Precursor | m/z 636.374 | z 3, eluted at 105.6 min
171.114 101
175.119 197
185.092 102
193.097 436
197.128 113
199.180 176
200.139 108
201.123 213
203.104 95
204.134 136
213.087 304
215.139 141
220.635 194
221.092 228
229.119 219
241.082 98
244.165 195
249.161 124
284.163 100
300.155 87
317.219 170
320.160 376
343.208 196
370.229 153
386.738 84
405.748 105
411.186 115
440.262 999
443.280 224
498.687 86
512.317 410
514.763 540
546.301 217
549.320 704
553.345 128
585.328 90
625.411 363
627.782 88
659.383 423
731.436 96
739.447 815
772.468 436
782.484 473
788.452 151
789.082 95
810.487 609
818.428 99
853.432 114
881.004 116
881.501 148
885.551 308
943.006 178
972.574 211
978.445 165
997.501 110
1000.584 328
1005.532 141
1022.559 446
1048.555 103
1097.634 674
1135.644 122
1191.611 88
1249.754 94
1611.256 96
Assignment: RLIELNAPDIIIRNEK
Posterior probability: 99%
Also possible: none found
Modified residues: none
Share of listed intensity explained: 54%
Bonds covered: 10 of 15
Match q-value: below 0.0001
Protein: DNA-directed RNA polymerase subunit beta' (rpoC, O67763)
Position in protein: 412-427
Organism: Aquifex aeolicus
Measured neutral mass: 1906.100 Da
Assignments: 739.447 (b6); 549.320 (y9(2+)); 1097.634 (y9); 810.487 (b7); 782.484 (a7); 1022.559 (b9); 772.468 (y6); 659.383 (y5); 512.317 (b4); 625.411 (b5); 1000.584 (y8); 885.551 (y7); 213.087 (PD internal); 443.280 (y7(2+)); 229.119 (DI internal); 546.301 (y4); 201.123 (DI-CO internal); 370.229 (b6(2+)); 881.501 (b15(2+)+i); 1005.532 (b9-NH3); 1135.644 (b10); 881.004 (b15(2+)); 405.748 (b7(2+)); 185.092 (PD-CO internal); 386.738 (y6(2+))

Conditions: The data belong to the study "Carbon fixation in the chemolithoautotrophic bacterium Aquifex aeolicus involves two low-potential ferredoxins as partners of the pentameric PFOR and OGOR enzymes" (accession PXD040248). Source species: Aquifex aeolicus. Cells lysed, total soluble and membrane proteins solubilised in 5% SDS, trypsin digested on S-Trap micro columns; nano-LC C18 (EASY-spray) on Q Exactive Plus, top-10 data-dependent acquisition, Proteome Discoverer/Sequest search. Conditions of this sample: strain: VF5; material: cells; medium: SME mineral medium with H2/CO2 and thiosulfate; time: late exponential phase; extract: soluble fraction. Proteolysis: trypsin. Frag. method: HCD.